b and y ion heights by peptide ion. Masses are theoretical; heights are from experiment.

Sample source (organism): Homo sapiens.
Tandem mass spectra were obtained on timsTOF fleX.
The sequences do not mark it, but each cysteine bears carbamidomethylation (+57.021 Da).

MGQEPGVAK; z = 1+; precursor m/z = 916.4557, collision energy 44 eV
'471.2926','90' <y5>
'600.3351','97' <y6>
'699.3130','100' <b7>
'728.3937','11' <y7>
'770.3502','86' <b8>
'785.4152','32' <y8>

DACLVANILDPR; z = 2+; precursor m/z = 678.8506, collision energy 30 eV
'347.1020','100' <b3>
'460.1860','87' <b4>
'500.2827','41' <y4>
'559.2545','83' <b5>
'727.4097','59' <y6>
'798.4468','83' <y7>
'857.4186','52' <b8>
'897.5153','79' <y8>
'970.5026','64' <b9>

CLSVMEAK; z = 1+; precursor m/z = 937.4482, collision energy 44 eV
'361.1540','86' <b3>
'478.2330','70' <y4>
'591.2629','12' <b5>
'664.3334','60' <y6>
'720.3055','82' <b6>
'791.3427','100' <b7>

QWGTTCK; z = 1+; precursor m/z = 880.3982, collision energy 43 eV
'307.1435','9' <y2>
'408.1911','75' <y3>
'473.2143','74' <b4>
'566.2603','100' <y5>
'574.2620','34' <b5>
'734.2927','49' <b6>

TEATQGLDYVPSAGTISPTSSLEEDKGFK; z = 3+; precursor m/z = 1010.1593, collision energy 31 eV
'302.1347','35' <b3>
'531.2409','25' <b5>
'588.2624','12' <b6>
'669.3328','64' <y12(2+)>
'816.3734','38' <b8>
'975.9864','55' <y19(2+)>
'1025.5206','30' <y20(2+)>
'1078.5051','31' <b10>
'1164.5657','100' <y22(2+)>

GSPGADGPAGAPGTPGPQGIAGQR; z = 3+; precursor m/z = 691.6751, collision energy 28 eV
'360.1990','27' <y3>
'370.1721','9' <b5>
'413.7301','26' <y8(2+)>
'431.2361','17' <y4>
'485.1991','12' <b6>
'490.7672','100' <y10(2+)>
'541.2911','16' <y11(2+)>
'542.2205','13' <b7>
'544.3202','14' <y5>
'569.8018','11' <y12(2+)>
'601.3416','24' <y6>
'618.3282','68' <y13(2+)>
'639.2733','8' <b8>
'653.8467','17' <y14(2+)>
'682.3575','8' <y15(2+)>
'710.3104','10' <b9>
'729.4002','11' <y7>
'766.4024','11' <y17(2+)>
'767.3318','25' <b10>
'794.9131','26' <y18(2+)>
'826.4530','17' <y8>
'838.3690','28' <b11>
'852.4266','10' <y19(2+)>
'883.4744','6' <y9>
'964.9823','15' <y22(2+)>
'980.5272','21' <y10>
'992.4432','8' <b13>
'1081.5748','9' <y11>
'1093.4908','24' <b14>
'1138.5963','10' <y12>
'1235.6492','7' <y13>
'1247.5651','6' <b16>
'1529.6979','6' <b19>

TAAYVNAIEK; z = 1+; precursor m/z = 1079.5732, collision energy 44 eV
'389.2395','72' <y3>
'574.3195','100' <y5>
'620.3038','59' <b6>
'673.3879','84' <y6>
'691.3409','41' <b7>
'804.4250','19' <b8>
'933.4677','19' <b9>

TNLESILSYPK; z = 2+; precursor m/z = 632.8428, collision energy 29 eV
'216.0979','33' <b2>
'329.1819','33' <b3>
'407.2289','27' <y3>
'458.2245','16' <b4>
'494.2609','25' <y4>
'607.3450','41' <y5>
'658.3406','9' <b6>
'720.4291','37' <y6>
'771.4247','11' <b7>
'807.4611','100' <y7>
'858.4567','31' <b8>
'936.5037','52' <y8>
'1049.5878','24' <y9>

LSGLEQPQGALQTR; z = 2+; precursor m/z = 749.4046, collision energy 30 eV
'371.2289','46' <b4>
'500.2715','44' <b5>
'517.3093','69' <y4>
'628.3301','34' <b6>
'870.4792','100' <y8>
'998.5378','29' <y9>
'1127.5803','64' <y10>

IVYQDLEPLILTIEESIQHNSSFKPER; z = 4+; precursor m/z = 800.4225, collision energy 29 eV
'482.7460','63' <y8(2+)>
'715.3628','74' <y12(2+)>
'732.3926','52' <b6>
'844.4053','50' <y14(2+)>
'861.4352','44' <b7>
'900.9474','58' <y15(2+)>
'951.4713','61' <y16(2+)>
'958.4880','20' <b8>
'1008.0132','51' <y17(2+)>
'1169.6237','69' <y20(2+)>
'1290.6870','100' <y22(2+)>

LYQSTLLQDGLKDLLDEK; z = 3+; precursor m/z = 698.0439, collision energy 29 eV
'277.1547','59' <b2>
'405.2133','73' <b3>
'504.2664','55' <y4>
'637.3353','56' <y11(2+)>
'693.8774','77' <y12(2+)>
'706.3770','48' <b6>
'732.3774','23' <y6>
'750.4194','62' <y13(2+)>
'800.9432','98' <y14(2+)>
'844.4593','96' <y15(2+)>
'908.4886','81' <y16(2+)>
'908.9882','100' <b16(2+)>
'990.0202','56' <y17(2+)>
'1145.6049','46' <y10>

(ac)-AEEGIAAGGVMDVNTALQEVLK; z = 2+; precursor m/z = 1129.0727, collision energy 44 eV
'359.2653','32' <y3>
'429.1616','46' <b4>
'488.3079','20' <y4>
'542.2457','50' <b5>
'613.2828','100' <b6>
'616.3665','23' <y5>
'684.3199','59' <b7>
'729.4505','18' <y6>
'741.3414','30' <b8>
'798.3629','14' <b9>
'800.4876','8' <y7>
'897.4312','36' <b10>
'901.5353','18' <y8>
'1015.5782','20' <y9>
'1028.4717','14' <b11>
'1114.6466','12' <y10>
'1229.6736','25' <y11>
'1242.5671','13' <b13>
'1360.7141','8' <y12>
'1516.8040','13' <y14>
'1573.8254','37' <y15>
'1641.7788','11' <b17>